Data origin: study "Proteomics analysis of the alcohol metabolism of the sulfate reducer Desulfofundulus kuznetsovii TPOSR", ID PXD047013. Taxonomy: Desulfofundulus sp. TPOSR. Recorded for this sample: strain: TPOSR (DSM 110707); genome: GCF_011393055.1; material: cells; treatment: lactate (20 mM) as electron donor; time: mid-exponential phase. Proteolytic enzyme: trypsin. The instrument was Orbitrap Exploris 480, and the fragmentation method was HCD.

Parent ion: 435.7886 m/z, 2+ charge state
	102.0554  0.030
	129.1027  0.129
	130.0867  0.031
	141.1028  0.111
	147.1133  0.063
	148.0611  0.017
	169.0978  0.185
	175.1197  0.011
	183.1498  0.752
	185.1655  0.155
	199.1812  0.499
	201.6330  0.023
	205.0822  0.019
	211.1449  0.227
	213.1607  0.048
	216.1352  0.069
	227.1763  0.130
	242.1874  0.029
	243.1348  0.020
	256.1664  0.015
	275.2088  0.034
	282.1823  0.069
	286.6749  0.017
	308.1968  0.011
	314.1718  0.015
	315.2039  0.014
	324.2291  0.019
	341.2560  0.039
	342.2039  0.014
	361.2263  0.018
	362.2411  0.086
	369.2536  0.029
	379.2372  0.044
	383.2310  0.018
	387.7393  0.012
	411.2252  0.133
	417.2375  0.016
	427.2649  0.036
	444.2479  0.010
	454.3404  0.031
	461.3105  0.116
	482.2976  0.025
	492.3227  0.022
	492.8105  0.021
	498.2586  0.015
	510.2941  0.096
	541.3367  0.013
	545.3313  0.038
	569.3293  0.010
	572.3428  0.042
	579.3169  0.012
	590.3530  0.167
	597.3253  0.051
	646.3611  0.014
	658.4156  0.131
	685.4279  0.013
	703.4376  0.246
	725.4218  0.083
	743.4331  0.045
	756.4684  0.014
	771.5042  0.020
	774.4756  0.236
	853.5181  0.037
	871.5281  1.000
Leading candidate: VIIKVLGE
Estimated probability: 90%
Could also be: none close
Calculated mass: 869.5586 Da
Mass error: +4.6 ppm
Matched intensity: 9%
Backbone bonds with an ion: 6 of 7
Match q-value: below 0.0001
Matched peaks: y1 = 148.0611 | y2 = 205.0822 | y4 = 417.2375 | y5 = 545.3313 | y6 = 658.4156 | y7 = 771.5042 | b2 = 213.1607 | b4 = 454.3404 | a2 = 185.1655 | imm E = 102.0554
Probably co-isolated: ILPIPAIEVSKK (3+), giving y1 = 147.1133 | b2 = 227.1763 | y2 = 275.2088 | b3 = 324.2291 | y3 = 362.2411 | y4 = 461.3105 | y5 = 590.3530 | y6 = 703.4376 | y7 = 774.4756 | y8 = 871.5281